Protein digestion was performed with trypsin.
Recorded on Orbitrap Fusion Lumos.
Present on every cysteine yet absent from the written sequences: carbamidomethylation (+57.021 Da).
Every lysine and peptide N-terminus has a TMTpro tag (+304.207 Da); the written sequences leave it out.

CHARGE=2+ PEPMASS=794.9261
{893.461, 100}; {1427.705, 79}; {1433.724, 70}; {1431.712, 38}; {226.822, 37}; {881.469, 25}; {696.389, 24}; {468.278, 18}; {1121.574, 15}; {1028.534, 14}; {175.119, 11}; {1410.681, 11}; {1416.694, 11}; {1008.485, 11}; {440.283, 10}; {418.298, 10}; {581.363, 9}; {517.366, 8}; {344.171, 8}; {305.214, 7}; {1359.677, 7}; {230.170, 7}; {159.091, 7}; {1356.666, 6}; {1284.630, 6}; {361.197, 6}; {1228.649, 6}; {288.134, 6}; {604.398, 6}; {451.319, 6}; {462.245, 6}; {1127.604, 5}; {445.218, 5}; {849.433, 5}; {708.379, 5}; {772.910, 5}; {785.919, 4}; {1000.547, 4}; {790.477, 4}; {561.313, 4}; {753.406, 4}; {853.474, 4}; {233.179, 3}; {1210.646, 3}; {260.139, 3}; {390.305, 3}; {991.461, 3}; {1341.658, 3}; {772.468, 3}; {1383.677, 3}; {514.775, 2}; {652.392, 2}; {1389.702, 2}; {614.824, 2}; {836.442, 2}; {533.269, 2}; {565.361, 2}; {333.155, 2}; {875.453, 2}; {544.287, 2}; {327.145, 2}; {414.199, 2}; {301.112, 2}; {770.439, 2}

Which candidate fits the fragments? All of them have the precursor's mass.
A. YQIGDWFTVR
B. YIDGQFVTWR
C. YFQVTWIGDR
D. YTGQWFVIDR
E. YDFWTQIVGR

B, which is YIDGQFVTWR. Matched b and y fragment ions: 5 for A, 17 for B, 3 for C, 3 for D and 3 for E.

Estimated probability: 0.99
Annotation: y1 +R (175.119); y2 +W (361.197); y3 +T (462.245); y4 +V (561.313); y5 +F (708.379); y6 +Q (836.442); y7 +G (893.461); y8 +D (1008.485); y9 +I (1121.574); b1 +Y (468.278); b2 +I (581.363); b3 +D (696.389); b4 +G (753.406); b5 +Q (881.469); b6 +F (1028.534); b7 +V (1127.604); b8 +T (1228.649); y2-NH3 (344.171); y3-NH3 (445.218); y4-NH3 (544.287); y7-H2O (875.453); y8-NH3 (991.461); b8-H2O (1210.646); a1 (440.283); a5 (853.474); a6 (1000.547); precursor-H2O²⁺ (785.919); int TW-CO (260.139); int TW (288.134); int DGQ (301.112); int GQF (333.155); int IDGQ (414.199); imm W (159.091); intact tag (305.214)